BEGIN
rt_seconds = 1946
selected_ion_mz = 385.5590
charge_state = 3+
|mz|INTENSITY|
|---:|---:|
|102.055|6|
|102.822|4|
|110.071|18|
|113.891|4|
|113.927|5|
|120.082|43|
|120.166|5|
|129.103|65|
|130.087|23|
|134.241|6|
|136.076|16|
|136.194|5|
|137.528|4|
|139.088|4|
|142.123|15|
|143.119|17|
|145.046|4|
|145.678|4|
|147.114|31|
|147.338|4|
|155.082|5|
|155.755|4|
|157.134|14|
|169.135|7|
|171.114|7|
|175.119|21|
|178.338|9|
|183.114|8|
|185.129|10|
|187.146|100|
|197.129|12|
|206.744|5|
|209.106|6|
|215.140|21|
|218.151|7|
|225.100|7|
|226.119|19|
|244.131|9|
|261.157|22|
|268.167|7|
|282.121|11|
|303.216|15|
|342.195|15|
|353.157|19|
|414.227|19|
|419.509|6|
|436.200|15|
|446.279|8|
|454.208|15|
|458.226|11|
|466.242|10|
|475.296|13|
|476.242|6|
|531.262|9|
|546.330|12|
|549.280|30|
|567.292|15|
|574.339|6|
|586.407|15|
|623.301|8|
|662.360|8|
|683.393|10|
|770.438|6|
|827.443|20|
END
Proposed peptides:
* ITLGSHATINK | 0.99
Mods: none | Formula: C50H87N15O16 | Theoretical neutral mass: 1153.6455 Da | Error: +8.3 ppm | Intensity explained: 48% | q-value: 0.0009
Peaks accounted for:
m/z 187.146: a2
m/z 129.103: y1-H2O
m/z 147.114: y1
m/z 130.087: y1-NH3
m/z 261.157: y2
m/z 215.140: b2
m/z 827.443: y8
m/z 353.157: GSHA internal
m/z 414.227: y8^2
m/z 110.071: imm. H
m/z 342.195: y6^2
m/z 475.296: y4
m/z 546.330: y5
m/z 197.129: b2-H2O
m/z 282.121: GSH internal
m/z 683.393: y6
m/z 244.131: y2-NH3
m/z 662.360: b7-H2O

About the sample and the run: The proteins underwent trypsin digestion. The instrument in this experiment was Orbitrap Fusion Lumos; ions were fragmented by HCD.